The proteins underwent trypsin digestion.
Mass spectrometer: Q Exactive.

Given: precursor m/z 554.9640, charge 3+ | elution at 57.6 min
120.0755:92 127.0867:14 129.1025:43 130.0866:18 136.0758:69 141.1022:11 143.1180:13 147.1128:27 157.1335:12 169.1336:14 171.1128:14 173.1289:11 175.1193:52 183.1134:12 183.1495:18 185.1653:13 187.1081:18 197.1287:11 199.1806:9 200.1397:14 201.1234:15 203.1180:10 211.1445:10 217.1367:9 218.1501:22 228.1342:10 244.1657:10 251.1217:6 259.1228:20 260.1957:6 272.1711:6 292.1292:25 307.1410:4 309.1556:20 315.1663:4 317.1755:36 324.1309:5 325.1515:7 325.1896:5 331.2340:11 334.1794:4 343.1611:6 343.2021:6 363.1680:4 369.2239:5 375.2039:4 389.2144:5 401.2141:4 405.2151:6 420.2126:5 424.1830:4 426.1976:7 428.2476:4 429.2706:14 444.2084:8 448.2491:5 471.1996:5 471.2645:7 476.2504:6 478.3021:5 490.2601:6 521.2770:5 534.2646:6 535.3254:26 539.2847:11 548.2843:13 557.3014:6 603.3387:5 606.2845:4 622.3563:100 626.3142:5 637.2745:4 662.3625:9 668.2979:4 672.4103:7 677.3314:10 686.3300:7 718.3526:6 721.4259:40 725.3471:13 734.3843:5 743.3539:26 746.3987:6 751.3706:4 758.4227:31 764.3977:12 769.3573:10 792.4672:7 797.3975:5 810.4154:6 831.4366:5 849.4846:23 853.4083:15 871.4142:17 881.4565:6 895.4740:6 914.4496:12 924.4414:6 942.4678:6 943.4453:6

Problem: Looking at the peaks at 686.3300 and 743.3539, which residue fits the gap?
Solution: The match is glycine (G): gap 57.0239, residue mass 57.0215.

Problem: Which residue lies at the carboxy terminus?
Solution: Lysine (K).

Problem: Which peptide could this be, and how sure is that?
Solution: TPGSTLEGAGAVSGFLAK (99%)

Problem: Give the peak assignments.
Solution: y1 = 147.1128, y2 = 218.1501, y3 = 331.2340, y4 = 478.3021, y5 = 535.3254, y6 = 622.3563, y7 = 721.4259, y8 = 792.4672, y9 = 849.4846, y17(3+) = 521.2770, b4 = 343.1611, b5 = 444.2084, b7 = 686.3300, b8 = 743.3539, b10 = 871.4142, y1-H2O = 129.1025, y1-NH3 = 130.0866, y2-H2O = 200.1397, y2-NH3 = 201.1234, b4-H2O = 325.1515, b5-H2O = 426.1976, b6-H2O = 539.2847, b8-H2O = 725.3471, b10-H2O = 853.4083, b11-H2O = 924.4414, a2 = 171.1128, a3 = 228.1342, a4 = 315.1663, int. SGF = 292.1292, int. SGFL = 405.2151